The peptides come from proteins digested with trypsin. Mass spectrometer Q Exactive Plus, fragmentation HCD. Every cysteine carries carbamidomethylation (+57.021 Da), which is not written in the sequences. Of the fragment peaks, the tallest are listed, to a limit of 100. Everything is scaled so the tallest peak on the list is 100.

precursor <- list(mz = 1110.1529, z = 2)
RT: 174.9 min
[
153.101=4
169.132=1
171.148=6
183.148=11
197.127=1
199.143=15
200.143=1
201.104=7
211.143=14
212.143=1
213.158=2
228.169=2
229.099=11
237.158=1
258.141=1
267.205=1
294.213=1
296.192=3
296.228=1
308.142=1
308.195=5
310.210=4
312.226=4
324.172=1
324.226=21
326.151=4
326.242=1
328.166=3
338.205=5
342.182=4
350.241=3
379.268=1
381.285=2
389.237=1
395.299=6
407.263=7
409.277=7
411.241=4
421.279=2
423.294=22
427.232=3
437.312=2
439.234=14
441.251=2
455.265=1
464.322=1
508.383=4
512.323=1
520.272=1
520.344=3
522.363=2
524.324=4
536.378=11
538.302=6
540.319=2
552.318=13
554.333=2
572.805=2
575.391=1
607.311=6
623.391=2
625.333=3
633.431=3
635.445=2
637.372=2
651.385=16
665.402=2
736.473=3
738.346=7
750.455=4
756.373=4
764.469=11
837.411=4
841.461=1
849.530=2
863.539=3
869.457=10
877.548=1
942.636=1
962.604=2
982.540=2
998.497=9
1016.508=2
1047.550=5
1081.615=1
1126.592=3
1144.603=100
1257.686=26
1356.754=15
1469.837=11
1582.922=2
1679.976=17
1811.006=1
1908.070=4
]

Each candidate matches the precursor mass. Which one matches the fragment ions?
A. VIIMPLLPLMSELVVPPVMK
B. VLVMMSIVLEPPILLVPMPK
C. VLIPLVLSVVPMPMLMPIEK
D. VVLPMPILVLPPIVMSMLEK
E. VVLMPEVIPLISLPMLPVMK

The peptide is VVLPMPILVLPPIVMSMLEK (D).

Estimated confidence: 99%
Peak assignments:
| m/z | ion |
|---|---|
| 171.148 | a(2) |
| 183.148 | internal LP-CO |
| 199.143 | b(2) |
| 201.104 | internal PM-CO |
| 211.143 | internal LP |
| 213.158 | internal VL |
| 229.099 | internal PM |
| 258.141 | y(2)-H2O |
| 294.213 | b(3)-H2O |
| 308.195 | internal LPP |
| 310.210 | internal VLP |
| 312.226 | b(3) |
| 324.226 | internal PIL |
| 326.151 | internal PMP |
| 326.242 | internal ILV |
| 342.182 | internal LPM |
| 381.285 | a(4) |
| 389.237 | y(3) |
| 407.263 | internal VLPP |
| 409.277 | b(4) |
| 421.279 | internal LPPI |
| 423.294 | internal PILV |
| 439.234 | internal LPMP |
| 441.251 | internal VLPM |
| 455.265 | internal MPIL |
| 512.323 | a(5) |
| 520.272 | y(4) |
| 536.378 | internal PILVL |
| 538.302 | internal PPIVM |
| 540.319 | b(5) |
| 552.318 | internal PMPIL |
| 572.805 | y(10) 2+ |
| 607.311 | y(5) |
| 625.333 | internal PPIVMS |
| 633.431 | internal PILVLP |
| 637.372 | b(6) |
| 651.385 | internal PMPILV |
| 738.346 | y(6) |
| 750.455 | b(7) |
| 837.411 | y(7) |
| 863.539 | b(8) |
| 962.604 | b(9) |
| 1047.550 | y(9) |
| 1126.592 | y(10)-H2O |
| 1144.603 | y(10) |
| 1257.686 | y(11) |
| 1356.754 | y(12) |
| 1469.837 | y(13) |
| 1582.922 | y(14) |
| 1679.976 | y(15) |
| 1811.006 | y(16) |
| 1908.070 | y(17) |